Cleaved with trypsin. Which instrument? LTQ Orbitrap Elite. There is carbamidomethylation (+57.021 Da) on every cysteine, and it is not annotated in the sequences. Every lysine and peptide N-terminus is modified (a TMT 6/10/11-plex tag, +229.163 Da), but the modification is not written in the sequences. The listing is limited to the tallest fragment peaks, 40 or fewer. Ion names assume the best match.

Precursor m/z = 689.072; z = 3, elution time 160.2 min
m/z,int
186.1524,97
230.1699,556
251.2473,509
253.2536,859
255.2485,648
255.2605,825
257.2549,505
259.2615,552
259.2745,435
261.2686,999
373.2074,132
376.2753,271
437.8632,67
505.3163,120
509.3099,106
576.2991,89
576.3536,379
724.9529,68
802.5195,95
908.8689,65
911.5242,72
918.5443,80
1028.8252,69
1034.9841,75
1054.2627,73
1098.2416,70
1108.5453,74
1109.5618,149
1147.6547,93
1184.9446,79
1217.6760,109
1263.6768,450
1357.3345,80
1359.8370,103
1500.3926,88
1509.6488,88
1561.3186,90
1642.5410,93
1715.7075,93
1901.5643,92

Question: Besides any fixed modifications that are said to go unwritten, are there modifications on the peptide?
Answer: No, none to report.

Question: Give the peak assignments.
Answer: 376.2753: y1 +K; 505.3163: y2 +E; 576.3536: y3 +A; 802.5195: y5 +LL; 1147.6547: y8 +VMD; 918.5443: b4; 509.3099: b5++ +V; 1263.6768: b7 +MD; 230.1699: intact tag

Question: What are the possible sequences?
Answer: AKEMVMDLLAEK, probability 99%

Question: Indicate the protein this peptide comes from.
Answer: Far upstream element-binding protein (MGAL_10B027877, A0A8B6FWW3), residues 272 to 283.

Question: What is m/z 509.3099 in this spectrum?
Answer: m/z 509.3099 is assigned as b5++, that is, the first 5 residues (AKEMV), charge 2+.